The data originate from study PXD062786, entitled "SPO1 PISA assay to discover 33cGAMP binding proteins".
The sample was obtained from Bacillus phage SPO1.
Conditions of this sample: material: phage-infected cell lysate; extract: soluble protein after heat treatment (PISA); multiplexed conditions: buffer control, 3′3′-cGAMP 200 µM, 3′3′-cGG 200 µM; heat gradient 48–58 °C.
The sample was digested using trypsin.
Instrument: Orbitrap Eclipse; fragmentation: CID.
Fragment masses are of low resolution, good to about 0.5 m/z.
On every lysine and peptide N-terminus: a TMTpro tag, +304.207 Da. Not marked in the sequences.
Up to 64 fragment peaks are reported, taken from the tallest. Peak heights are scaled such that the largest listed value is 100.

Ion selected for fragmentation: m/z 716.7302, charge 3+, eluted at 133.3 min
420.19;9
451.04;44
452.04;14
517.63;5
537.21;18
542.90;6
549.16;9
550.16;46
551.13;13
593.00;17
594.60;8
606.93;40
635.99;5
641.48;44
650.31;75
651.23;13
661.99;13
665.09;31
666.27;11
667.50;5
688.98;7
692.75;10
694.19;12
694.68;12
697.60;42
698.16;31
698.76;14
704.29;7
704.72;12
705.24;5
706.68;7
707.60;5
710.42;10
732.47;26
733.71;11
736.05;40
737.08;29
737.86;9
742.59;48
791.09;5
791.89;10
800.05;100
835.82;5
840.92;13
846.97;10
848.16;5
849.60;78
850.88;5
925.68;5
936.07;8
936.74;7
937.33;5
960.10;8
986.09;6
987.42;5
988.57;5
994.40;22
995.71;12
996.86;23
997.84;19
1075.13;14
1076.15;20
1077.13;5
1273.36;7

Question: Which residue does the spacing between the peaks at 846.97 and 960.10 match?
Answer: The step is 113.13; leucine or isoleucine (L/I) has residue mass 113.08 and matches it.

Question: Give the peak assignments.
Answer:
451.04 → y1 +K
550.16 → y2 +V
665.09 → y3 +D
736.05 → y4 +A
936.07 → y6 +SI
537.21 → y7 2+ +H
594.60 → y8 2+ +D
549.16 → b2 +DE
661.99 → b3 +L
846.97 → b5 +AN
960.10 → b6 +I
1075.13 → b7 +D
606.93 → b8 2+ +H
650.31 → b9 2+ +S
706.68 → b10 2+ +I
742.59 → b11 2+ +A
697.60 → b10-H2O 2+
800.05 → y12 2+ or b12 2+
849.60 → b13 2+ or y5
710.42 → parent-H2O 3+
452.04 → y1 13C
551.13 → y2 13C
666.27 → y3 13C
848.16 → b5 13C

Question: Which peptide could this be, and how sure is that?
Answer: DELANIDHSIADVK
Chance of being right: 99%

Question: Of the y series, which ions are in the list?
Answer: y1, y2, y3, y4, y6, y7 and y8.

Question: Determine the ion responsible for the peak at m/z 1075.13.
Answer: Peak at m/z 1075.13, assigned b7: the first 7 residues (DELANID), charge 1+.